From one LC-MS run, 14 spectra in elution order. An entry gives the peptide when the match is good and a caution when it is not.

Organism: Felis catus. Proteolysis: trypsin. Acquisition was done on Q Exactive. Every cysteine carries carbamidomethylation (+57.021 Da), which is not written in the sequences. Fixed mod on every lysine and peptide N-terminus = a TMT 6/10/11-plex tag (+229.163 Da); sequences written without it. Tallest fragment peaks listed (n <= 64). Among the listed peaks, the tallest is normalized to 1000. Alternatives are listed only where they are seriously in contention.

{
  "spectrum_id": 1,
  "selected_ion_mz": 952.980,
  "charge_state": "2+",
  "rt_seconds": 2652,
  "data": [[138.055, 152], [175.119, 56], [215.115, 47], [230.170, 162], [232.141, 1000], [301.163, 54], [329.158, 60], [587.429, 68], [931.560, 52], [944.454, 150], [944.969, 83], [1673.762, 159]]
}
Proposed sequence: KQESHCICGN[+0.9840]GR (0.70); or something unlisted (0.30)
Marked peaks:
- 175.119: y1+
- 232.141: y2+
- 587.429: b1+
- 931.560: b4+
- 215.115: y2-NH3+
- 329.158: y3-H2O+
- 944.454: p-NH3++
- 230.170: intact tag

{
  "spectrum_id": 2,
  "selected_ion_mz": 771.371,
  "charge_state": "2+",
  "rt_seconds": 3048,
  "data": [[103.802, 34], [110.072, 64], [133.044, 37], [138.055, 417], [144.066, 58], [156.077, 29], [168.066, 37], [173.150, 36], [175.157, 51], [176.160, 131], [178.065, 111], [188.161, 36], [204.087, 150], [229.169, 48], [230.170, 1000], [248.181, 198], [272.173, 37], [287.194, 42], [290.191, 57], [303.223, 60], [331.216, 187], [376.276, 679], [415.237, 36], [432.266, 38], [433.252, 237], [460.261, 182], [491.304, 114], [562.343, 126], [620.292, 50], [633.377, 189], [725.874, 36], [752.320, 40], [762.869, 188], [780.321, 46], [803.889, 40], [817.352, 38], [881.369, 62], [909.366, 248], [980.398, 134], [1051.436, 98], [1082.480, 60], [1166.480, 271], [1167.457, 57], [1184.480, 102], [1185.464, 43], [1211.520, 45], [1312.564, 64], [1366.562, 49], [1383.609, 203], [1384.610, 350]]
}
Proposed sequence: TECCEAADK (0.99)
Marked peaks:
- 376.276: y1+
- 491.304: y2+
- 562.343: y3+
- 633.377: y4+
- 1082.480: y7+
- 1211.520: y8+
- 331.216: b1+
- 460.261: b2+
- 620.292: b3+
- 780.321: b4+
- 909.366: b5+
- 980.398: b6+
- 1051.436: b7+
- 1166.480: b8+
- 303.223: a1+
- 432.266: a2+
- 881.369: a5+
- 133.044: Imm-C(cam)
- 230.170: intact tag

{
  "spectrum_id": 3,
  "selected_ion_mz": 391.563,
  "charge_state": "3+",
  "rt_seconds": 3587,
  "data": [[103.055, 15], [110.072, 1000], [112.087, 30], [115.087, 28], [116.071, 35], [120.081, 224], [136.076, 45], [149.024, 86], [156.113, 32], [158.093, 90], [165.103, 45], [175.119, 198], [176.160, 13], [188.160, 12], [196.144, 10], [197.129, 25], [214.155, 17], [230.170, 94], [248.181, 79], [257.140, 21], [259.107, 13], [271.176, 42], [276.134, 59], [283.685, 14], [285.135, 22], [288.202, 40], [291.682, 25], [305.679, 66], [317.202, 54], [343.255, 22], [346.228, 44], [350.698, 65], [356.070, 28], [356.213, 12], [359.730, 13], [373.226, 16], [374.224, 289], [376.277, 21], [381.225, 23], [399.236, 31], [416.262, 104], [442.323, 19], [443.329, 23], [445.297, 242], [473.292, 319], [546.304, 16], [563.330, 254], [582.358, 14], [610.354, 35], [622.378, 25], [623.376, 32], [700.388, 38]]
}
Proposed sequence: SGVHFQLR (0.99)
Marked peaks:
- 175.119: y1+
- 288.202: y2+
- 416.262: y3+
- 563.330: y4+
- 700.388: y5+
- 350.698: y5++
- 317.202: b1+
- 374.224: b2+
- 473.292: b3+
- 610.354: b4+
- 305.679: b4++
- 158.093: y1-NH3+
- 271.176: y2-NH3+
- 399.236: y3-NH3+
- 546.304: y4-NH3+
- 356.213: b2-H2O+
- 346.228: a2+
- 445.297: a3+
- 582.358: a4+
- 257.140: int(HF-CO)
- 276.134: int(FQ)
- 285.135: int(HF)
- 110.072: Imm-H
- 112.087: Imm-R-NH3
- 120.081: Imm-F
- 230.170: intact tag

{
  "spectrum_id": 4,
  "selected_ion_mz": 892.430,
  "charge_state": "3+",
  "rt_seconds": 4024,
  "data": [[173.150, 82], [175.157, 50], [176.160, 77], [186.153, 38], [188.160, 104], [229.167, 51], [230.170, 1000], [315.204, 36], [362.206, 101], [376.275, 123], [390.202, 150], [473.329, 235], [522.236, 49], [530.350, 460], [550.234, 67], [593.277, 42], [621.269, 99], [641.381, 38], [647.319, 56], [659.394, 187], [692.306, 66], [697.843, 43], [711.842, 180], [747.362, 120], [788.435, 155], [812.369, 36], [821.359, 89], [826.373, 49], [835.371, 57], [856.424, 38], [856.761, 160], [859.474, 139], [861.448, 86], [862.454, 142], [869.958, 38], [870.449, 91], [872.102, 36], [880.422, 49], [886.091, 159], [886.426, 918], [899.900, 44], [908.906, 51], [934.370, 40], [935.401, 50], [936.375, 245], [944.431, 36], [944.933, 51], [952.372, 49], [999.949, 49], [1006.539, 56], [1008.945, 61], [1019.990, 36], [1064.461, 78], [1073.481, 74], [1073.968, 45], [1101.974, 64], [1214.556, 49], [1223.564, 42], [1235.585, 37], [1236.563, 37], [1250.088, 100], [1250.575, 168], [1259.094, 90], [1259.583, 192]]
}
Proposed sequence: none found

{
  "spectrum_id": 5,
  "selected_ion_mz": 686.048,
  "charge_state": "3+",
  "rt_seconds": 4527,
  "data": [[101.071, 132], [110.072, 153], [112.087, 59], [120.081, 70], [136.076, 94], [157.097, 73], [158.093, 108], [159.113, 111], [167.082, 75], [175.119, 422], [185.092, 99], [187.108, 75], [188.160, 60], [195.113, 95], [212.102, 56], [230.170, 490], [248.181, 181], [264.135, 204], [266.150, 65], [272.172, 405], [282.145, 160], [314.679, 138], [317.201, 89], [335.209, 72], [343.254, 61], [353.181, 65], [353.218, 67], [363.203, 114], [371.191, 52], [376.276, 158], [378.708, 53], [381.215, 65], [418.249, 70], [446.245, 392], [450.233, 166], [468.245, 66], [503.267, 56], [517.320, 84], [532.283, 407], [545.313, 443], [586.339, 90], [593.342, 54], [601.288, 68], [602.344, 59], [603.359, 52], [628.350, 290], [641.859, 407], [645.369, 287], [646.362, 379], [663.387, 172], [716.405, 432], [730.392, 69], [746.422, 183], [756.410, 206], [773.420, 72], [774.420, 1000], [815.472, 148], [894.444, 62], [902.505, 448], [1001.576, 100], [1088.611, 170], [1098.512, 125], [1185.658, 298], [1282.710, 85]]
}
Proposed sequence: SEVTQPPSVSVALGQTAR (0.99)
Marked peaks:
- 175.119: y1+
- 532.283: y5+
- 645.369: y6+
- 716.405: y7+
- 815.472: y8+
- 902.505: y9+
- 1001.576: y10+
- 1088.611: y11+
- 1185.658: y12+
- 1282.710: y13+
- 641.859: y13++
- 756.410: y15++
- 317.201: b1+
- 446.245: b2+
- 545.313: b3+
- 646.362: b4+
- 774.420: b5+
- 158.093: y1-NH3+
- 628.350: b4-H2O+
- 418.249: a2+
- 517.320: a3+
- 746.422: a5+
- 157.097: int(PS-CO)
- 159.113: int(SV-CO)
- 167.082: int(PS-H2O)
- 185.092: int(PS)
- 187.108: int(SV)
- 195.113: int(PP)
- 264.135: int(PPS-H2O)
- 282.145: int(PPS)
- 371.191: int(PSVS)
- 381.215: int(PPSV)
- 468.245: int(PPSVS)
- 101.071: Imm-Q
- 112.087: Imm-R-NH3
- 230.170: intact tag

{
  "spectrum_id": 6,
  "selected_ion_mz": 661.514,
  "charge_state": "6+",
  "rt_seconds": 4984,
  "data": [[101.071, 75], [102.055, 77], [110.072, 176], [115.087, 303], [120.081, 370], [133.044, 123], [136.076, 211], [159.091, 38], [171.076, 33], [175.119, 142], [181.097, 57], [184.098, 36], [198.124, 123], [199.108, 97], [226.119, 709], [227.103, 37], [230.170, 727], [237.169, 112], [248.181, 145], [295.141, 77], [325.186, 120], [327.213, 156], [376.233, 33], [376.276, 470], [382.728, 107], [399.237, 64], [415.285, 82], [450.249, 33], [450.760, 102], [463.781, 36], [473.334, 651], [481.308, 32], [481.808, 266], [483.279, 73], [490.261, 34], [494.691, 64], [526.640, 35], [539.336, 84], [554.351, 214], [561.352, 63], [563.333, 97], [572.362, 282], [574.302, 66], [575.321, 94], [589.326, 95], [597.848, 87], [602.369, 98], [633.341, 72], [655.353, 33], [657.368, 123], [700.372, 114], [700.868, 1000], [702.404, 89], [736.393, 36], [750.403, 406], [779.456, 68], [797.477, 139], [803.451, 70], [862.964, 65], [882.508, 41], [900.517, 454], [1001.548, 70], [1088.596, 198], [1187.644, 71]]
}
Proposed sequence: KLFDYCDVPQCASASFDCGKPQVEPK picked at isotope +1 (0.90)
Marked peaks:
- 376.276: y1+
- 473.334: y2+
- 237.169: y2++
- 602.369: y3+
- 463.781: y6++
- 481.808: b4++
- 563.333: b5++
- 700.868: b7++
- 750.403: b8++
- 862.964: b10++
- 415.285: b3-H2O++
- 325.186: int(VPQ)
- 575.321: int(CGK)
- 101.071: Imm-Q
- 102.055: Imm-E
- 120.081: Imm-F
- 133.044: Imm-C(cam)
- 136.076: Imm-Y
- 230.170: intact tag

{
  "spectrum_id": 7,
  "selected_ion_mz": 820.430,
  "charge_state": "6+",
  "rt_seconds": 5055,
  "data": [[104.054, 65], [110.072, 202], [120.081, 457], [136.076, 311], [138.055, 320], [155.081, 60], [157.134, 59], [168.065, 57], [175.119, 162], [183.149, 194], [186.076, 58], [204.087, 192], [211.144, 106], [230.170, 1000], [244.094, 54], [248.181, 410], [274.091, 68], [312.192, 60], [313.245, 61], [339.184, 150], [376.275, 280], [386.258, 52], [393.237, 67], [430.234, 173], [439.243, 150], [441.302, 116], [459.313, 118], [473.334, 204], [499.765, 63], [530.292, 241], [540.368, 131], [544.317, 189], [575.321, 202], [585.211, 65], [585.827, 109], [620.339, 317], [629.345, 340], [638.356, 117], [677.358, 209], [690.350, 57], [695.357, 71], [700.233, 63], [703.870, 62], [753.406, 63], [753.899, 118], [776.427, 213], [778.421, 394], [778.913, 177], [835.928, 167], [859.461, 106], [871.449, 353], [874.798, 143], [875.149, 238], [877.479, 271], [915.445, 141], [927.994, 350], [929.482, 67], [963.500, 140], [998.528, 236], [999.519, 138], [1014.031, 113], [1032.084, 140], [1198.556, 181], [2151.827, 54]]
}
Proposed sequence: YHFVTPLTSMVVTKPEDNEDQTAIADKPGEGPADTEVAR picked at isotope +1 (0.95)
Marked peaks:
- 175.119: y1+
- 575.321: y5+
- 690.350: y6+
- 915.445: y9+
- 1198.556: y12+
- 778.421: y13++
- 835.928: y14++
- 871.449: y15++
- 927.994: y16++
- 963.500: y17++
- 1014.031: y18++
- 393.237: b1+
- 530.292: b2+
- 677.358: b3+
- 339.184: b3++
- 776.427: b4+
- 877.479: b5+
- 439.243: b5++
- 544.317: b7++
- 638.356: b9++
- 703.870: b10++
- 753.406: b11++
- 1032.084: b14++
- 859.461: b5-H2O+
- 430.234: b5-H2O++
- 585.827: b8-H2O++
- 629.345: b9-H2O++
- 155.081: int(PG)
- 183.149: int(PL-CO)
- 211.144: int(PL)
- 244.094: int(NE)
- 312.192: int(TPL)
- 441.302: int(TK-H2O)
- 459.313: int(TK)
- 585.211: int(PEDNE)
- 104.054: Imm-M
- 110.072: Imm-H
- 120.081: Imm-F
- 136.076: Imm-Y
- 230.170: intact tag

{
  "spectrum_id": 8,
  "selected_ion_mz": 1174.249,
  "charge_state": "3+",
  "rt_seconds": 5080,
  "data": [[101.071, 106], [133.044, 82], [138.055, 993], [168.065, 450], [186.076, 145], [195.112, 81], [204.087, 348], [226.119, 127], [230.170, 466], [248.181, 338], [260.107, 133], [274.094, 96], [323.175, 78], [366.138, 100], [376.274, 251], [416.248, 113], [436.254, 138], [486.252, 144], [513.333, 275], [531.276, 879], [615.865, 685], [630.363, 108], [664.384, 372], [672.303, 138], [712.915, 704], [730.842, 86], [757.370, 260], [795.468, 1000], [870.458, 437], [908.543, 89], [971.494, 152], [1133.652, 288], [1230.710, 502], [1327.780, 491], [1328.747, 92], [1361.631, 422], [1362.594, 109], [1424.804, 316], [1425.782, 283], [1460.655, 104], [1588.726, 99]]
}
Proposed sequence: WDPELTCTEVQMQSCPPPPQIPNAHK picked at isotope +2 (0.95)
Marked peaks:
- 376.274: y1+
- 513.333: y2+
- 795.468: y5+
- 908.543: y6+
- 1133.652: y8+
- 1230.710: y9+
- 615.865: y9++
- 1327.780: y10+
- 664.384: y10++
- 1424.804: y11+
- 712.915: y11++
- 416.248: b1+
- 531.276: b2+
- 757.370: b4+
- 870.458: b5+
- 971.494: b6+
- 1361.631: b9+
- 1588.726: b11+
- 195.112: int(PP)
- 226.119: int(PQ)
- 260.107: int(QM)
- 436.254: int(PPQI)
- 101.071: Imm-Q
- 133.044: Imm-C(cam)
- 230.170: intact tag

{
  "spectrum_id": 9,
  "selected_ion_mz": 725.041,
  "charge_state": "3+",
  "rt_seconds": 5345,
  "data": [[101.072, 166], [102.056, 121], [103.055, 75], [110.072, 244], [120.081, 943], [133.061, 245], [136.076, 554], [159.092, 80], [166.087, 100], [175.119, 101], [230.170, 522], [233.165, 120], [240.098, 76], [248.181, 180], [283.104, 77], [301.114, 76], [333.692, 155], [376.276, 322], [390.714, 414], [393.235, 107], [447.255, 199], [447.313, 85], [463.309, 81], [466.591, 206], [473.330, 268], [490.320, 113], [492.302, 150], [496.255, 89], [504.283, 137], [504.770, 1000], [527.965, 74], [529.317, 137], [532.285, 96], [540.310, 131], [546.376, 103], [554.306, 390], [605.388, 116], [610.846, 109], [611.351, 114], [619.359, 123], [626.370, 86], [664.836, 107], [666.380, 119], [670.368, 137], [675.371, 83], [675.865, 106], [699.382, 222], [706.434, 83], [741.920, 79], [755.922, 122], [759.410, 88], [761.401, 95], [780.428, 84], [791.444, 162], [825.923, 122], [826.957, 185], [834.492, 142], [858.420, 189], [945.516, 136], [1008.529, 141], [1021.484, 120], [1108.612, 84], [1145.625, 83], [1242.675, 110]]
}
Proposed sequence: FSYSSGYVTLSMENK picked at isotope +2 (0.50); or something unlisted (0.50)
Marked peaks:
- 376.276: y1+
- 490.320: y2+
- 619.359: y3+
- 858.420: b6+
- 1021.484: b7+
- 102.056: Imm-E
- 120.081: Imm-F
- 136.076: Imm-Y
- 230.170: intact tag

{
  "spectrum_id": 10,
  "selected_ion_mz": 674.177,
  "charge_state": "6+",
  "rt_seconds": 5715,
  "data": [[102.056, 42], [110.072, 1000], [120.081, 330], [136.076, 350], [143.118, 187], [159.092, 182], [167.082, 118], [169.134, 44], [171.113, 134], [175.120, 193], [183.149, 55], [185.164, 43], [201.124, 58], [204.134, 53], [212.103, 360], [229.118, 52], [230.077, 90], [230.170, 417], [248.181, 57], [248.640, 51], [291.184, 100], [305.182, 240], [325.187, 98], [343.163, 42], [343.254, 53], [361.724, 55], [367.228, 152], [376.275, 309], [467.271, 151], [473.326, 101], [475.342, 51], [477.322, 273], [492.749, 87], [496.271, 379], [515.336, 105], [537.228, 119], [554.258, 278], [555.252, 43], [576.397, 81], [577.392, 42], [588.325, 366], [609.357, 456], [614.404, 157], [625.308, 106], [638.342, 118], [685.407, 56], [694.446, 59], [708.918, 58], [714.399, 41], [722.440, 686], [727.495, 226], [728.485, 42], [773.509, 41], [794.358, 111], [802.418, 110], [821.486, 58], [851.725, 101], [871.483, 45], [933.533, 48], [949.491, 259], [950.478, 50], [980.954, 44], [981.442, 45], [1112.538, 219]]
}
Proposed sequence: HELLPNLNDIVAVGPEHFYATNDHYFVDHYLR picked at isotope +2 (0.85); or something unlisted (0.15)
Marked peaks:
- 175.120: y1+
- 588.325: y4+
- 802.418: y6+
- 949.491: y7+
- 1112.538: y8+
- 625.308: y9++
- 980.954: y15++
- 794.358: y19+++
- 367.228: b1+
- 496.271: b2+
- 248.640: b2++
- 609.357: b3+
- 305.182: b3++
- 722.440: b4+
- 361.724: b4++
- 933.533: b6+
- 467.271: b6++
- 638.342: b9++
- 694.446: a4+
- 143.118: int(VA-CO)
- 171.113: int(VA)
- 201.124: int(DI-CO)
- 212.103: int(PN)
- 229.118: int(DI)
- 230.077: int(ND)
- 325.187: int(LPN)
- 343.163: int(LND)
- 554.258: int(PNLND)
- 102.056: Imm-E
- 110.072: Imm-H
- 120.081: Imm-F
- 136.076: Imm-Y
- 230.170: intact tag

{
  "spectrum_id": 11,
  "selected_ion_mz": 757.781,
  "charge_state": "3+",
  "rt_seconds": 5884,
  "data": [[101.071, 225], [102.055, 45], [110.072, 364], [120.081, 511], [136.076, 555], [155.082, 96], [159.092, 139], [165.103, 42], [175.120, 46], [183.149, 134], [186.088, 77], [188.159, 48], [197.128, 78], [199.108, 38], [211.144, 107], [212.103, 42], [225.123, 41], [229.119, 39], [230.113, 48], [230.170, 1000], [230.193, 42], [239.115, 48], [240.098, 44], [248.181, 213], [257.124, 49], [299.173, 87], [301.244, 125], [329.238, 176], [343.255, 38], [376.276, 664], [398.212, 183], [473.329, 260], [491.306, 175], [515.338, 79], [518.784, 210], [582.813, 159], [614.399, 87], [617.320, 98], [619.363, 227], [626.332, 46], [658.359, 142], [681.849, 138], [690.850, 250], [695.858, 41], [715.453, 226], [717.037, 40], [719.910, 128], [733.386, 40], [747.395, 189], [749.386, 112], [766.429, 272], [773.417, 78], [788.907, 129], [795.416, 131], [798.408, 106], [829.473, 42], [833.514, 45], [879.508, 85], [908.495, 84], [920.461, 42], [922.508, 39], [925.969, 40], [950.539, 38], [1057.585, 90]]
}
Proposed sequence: none found

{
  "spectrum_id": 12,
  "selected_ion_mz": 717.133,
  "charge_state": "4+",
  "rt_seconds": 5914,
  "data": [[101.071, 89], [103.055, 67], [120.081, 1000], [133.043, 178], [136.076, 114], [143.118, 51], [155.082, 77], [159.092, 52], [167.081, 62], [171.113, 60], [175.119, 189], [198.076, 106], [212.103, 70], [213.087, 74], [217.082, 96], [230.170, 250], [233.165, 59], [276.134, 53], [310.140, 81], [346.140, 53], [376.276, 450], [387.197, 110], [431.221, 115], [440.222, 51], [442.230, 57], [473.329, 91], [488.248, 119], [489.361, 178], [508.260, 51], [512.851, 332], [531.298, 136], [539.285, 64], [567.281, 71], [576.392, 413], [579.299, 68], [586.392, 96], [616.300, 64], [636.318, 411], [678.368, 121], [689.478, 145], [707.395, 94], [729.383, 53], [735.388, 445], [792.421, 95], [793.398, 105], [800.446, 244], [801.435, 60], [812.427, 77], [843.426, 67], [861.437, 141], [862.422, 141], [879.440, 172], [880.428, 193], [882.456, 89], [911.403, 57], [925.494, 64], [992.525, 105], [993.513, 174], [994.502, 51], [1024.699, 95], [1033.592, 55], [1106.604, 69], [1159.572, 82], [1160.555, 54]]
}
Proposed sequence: EATFN[+0.9840]SLLCPPDTGVSEQLSLK (0.50); or EATFNSLLCPPDTGVSEQLSLK picked at isotope +1 (0.40)
A deamidated peptide is hard to tell from a heavier isotope of the unmodified one.
Marked peaks (top candidate):
- 376.276: y1+
- 489.361: y2+
- 576.392: y3+
- 689.478: y4+
- 800.446: y13++
- 531.298: b3+
- 678.368: b4+
- 793.398: b5+
- 880.428: b6+
- 993.513: b7+
- 1106.604: b8+
- 862.422: b6-H2O+
- 213.087: int(PD)
- 217.082: int(DT)
- 310.140: int(PPD)
- 567.281: int(PPDTGV)
- 101.071: Imm-Q
- 120.081: Imm-F
- 133.043: Imm-C(cam)
- 230.170: intact tag

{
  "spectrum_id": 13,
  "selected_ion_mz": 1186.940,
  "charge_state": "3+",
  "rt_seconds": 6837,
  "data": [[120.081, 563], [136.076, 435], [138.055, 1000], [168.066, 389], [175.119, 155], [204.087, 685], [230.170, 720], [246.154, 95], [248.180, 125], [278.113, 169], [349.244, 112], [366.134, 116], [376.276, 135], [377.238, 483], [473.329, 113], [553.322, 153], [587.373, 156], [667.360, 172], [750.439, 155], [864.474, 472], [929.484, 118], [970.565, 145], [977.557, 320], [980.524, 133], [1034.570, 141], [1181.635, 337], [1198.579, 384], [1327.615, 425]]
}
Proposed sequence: FPLYNLGFGNNLNYNFLESMALENHGLAR picked at isotope +1 (0.80); or something unlisted (0.20)
Marked peaks:
- 175.119: y1+
- 246.154: y2+
- 553.322: y5+
- 667.360: y6+
- 980.524: y9+
- 1198.579: y11+
- 377.238: b1+
- 587.373: b3+
- 750.439: b4+
- 864.474: b5+
- 977.557: b6+
- 1034.570: b7+
- 1181.635: b8+
- 349.244: a1+
- 278.113: int(YN)
- 120.081: Imm-F
- 136.076: Imm-Y
- 230.170: intact tag

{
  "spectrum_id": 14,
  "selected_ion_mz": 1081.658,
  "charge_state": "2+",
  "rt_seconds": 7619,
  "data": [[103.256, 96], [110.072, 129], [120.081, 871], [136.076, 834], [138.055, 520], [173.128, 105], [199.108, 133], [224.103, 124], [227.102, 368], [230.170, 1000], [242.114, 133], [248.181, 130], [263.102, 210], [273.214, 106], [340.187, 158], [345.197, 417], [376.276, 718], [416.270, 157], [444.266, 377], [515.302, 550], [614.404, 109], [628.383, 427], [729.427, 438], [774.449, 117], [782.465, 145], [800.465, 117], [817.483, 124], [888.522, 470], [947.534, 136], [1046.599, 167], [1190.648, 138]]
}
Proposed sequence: DVALTAFVLIALQEAK picked at isotope +2 (0.99)
Marked peaks:
- 376.276: y1+
- 817.483: y5+
- 888.522: y6+
- 345.197: b1+
- 444.266: b2+
- 515.302: b3+
- 628.383: b4+
- 729.427: b5+
- 800.465: b6+
- 947.534: b7+
- 1046.599: b8+
- 782.465: b6-H2O+
- 416.270: a2+
- 120.081: Imm-F
- 230.170: intact tag